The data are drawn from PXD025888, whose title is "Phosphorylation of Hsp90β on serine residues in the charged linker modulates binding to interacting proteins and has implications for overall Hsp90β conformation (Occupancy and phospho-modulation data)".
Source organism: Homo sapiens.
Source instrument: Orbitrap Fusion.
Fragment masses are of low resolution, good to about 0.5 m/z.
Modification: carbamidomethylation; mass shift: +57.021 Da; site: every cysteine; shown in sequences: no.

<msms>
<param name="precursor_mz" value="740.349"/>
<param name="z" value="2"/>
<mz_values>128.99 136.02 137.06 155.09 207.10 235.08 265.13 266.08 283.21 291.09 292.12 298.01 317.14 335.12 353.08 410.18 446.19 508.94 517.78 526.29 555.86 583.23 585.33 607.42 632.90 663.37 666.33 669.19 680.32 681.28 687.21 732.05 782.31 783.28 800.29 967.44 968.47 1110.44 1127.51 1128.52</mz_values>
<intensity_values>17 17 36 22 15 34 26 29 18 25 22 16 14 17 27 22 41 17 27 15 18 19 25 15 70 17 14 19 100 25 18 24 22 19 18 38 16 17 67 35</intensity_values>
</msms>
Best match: NTHCSSLPHYQK[+8.0142] (almost certain)
Monoisotopic mass: 1478.6816 Da | Intensity explained: 71% | Backbone bonds with an ion: 9 of 11 | Taxon: Homo sapiens | Precursor neutral mass: 1478.683 Da | Order taken from the database: N1-T2
Assignments: [(155.09, "y1"), (283.21, "y2"), (446.19, "y3"), (583.23, "y4"), (680.32, "y5"), (967.44, "y8"), (1127.51, "y9"), (632.90, "y10(2+)"), (353.08, "b3"), (687.21, "b6"), (800.29, "b7"), (517.78, "b9(2+)"), (137.06, "y1-H2O"), (265.13, "y2-H2O"), (266.08, "y2-NH3"), (1110.44, "y9-NH3"), (335.12, "b3-H2O"), (669.19, "b6-H2O"), (782.31, "b7-H2O"), (663.37, "b11(2+) or y5-NH3"), (136.02, "imm Y"), (681.28, "y5 13C"), (968.47, "y8 13C"), (1128.52, "y9 13C")]